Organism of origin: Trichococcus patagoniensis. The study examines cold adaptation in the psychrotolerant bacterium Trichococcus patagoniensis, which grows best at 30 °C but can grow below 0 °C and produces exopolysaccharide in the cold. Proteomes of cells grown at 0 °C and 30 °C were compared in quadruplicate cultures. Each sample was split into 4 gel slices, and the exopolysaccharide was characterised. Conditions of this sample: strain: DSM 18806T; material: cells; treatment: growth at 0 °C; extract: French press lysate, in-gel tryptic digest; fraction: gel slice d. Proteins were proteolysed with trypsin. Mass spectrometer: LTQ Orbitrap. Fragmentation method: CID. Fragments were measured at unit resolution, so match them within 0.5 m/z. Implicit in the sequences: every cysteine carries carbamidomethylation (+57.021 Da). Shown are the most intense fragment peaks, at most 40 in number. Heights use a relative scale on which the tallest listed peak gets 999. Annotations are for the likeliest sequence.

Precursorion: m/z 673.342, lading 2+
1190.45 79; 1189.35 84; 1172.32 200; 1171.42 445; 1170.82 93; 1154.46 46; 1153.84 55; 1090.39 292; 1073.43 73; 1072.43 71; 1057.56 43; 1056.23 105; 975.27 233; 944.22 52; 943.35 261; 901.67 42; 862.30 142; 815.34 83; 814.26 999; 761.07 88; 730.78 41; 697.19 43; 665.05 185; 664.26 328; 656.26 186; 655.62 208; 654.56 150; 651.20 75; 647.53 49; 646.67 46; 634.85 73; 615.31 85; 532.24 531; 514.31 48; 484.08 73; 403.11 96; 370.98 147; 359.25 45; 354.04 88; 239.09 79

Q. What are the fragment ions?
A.
  239.09 b2-NH3+
  354.04 b3-NH3+
  370.98 b3+
  403.11 y3+
  484.08 b4+
  532.24 y4+
  664.26 p-H2O++
  761.07 y6+
  814.26 b7+
  815.34 b7+ isotope
  862.30 y7+
  943.35 b8+
  944.22 b8+ isotope
  975.27 y8+
  1072.43 y9-H2O+
  1073.43 y9-NH3+
  1090.39 y9+
  1154.46 b10-NH3+
  1171.42 b10+
  1172.32 b10+ isotope

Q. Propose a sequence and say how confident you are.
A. {"VRDLTNDELDR": "high, 99%"}

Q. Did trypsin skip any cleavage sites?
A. The enzyme failed to cut after R2, giving a count of 1.